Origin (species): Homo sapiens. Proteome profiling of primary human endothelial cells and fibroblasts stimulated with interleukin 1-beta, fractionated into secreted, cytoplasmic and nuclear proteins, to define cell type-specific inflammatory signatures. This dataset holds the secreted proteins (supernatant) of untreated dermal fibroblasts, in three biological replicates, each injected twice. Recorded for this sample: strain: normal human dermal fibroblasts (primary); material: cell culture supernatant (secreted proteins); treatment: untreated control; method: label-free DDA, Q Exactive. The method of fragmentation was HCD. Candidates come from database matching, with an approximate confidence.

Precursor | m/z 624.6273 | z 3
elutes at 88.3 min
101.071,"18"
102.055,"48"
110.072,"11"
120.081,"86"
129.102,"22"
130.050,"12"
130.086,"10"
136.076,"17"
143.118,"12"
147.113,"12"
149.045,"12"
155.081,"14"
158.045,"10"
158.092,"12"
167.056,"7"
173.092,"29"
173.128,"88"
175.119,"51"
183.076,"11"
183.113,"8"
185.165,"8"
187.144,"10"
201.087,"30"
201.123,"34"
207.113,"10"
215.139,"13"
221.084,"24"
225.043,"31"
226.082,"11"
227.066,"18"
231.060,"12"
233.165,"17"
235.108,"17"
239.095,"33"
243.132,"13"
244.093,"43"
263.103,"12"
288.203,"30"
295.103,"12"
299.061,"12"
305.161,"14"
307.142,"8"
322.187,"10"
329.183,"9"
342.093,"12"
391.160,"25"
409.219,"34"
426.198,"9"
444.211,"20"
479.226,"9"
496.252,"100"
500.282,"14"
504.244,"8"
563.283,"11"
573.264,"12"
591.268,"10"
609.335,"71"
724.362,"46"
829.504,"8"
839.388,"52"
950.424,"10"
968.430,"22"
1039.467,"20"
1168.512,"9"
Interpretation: SIQDFIEAEDDLSSFR - 99%
Chemical formula: C81H122N20O31 | Precursor error: +0.8 ppm | Intensity explained: 71% | Bond coverage: 13 of 15 | Protein match: Periostin (POSTN, Q15063) | Residues whose order the peaks leave open: S1-I2, F5-I6
Assigned peaks: 175.119 is y1, 322.187 is y2, 409.219 is y3, 496.252 is y4, 609.335 is y5, 724.362 is y6, 839.388 is y7, 968.430 is y8, 1039.467 is y9, 1168.512 is y10, 201.123 is b2, 329.183 is b3, 444.211 is b4, 158.092 is y1-NH3, 305.161 is y2-NH3, 479.226 is y4-NH3, 950.424 is y8-H2O, 183.113 is b2-H2O, 426.198 is b4-H2O, 573.264 is b5-H2O, 173.128 is a2, 173.092 is int(EA-CO), 183.076 is int(EA-H2O), 201.087 is int(EA), 207.113 is int(SF-CO), 215.139 is int(IE-CO), 231.060 is int(DD), 235.108 is int(SF), 243.132 is int(IE), 244.093 is int(QD), 263.103 is int(DF), 391.160 is int(QDF), 504.244 is int(IQDF), 101.071 is immonium Q, 102.055 is immonium E, 120.081 is immonium F